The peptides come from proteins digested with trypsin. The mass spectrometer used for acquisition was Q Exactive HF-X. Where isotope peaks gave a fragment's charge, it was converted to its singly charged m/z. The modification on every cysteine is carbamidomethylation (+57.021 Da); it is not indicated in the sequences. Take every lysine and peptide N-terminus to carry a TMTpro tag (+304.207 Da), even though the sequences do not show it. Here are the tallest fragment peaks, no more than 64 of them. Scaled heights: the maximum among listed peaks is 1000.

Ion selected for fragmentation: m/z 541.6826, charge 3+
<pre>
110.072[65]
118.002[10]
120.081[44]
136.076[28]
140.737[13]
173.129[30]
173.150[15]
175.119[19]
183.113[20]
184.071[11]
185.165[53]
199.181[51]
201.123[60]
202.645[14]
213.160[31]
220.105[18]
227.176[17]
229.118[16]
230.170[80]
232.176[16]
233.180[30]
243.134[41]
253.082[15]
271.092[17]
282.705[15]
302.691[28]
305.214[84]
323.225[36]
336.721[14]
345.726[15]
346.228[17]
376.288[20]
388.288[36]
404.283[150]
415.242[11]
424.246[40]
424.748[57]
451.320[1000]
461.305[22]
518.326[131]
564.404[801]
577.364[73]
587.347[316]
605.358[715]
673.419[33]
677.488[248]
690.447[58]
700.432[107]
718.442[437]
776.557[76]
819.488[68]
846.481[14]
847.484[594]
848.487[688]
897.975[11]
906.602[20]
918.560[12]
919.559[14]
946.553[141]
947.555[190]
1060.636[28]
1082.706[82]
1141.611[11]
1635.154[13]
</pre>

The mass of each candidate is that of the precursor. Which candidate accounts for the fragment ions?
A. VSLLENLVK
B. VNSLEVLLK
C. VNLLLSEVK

B
Tally of matched b and y ions: 2 for A, 11 for B and 3 for C.

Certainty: 0.99
Peaks accounted for:
mz,ion
173.129,internal SL-CO
183.113,internal SL-H2O
185.165,internal VL-CO
199.181,internal LL-CO
201.123,internal SL
213.160,internal VL
227.176,internal LL
229.118,internal EV
243.134,internal LE
282.705,y2 2+
305.214,tag ion
376.288,a1
404.283,b1
451.320,y1
518.326,b2
564.404,y2
577.364,a3
587.347,b3-H2O
605.358,b3
677.488,y3
690.447,a4
700.432,b4-H2O
718.442,b4
776.557,y4
819.488,a5
847.484,b5
918.560,a6
946.553,b6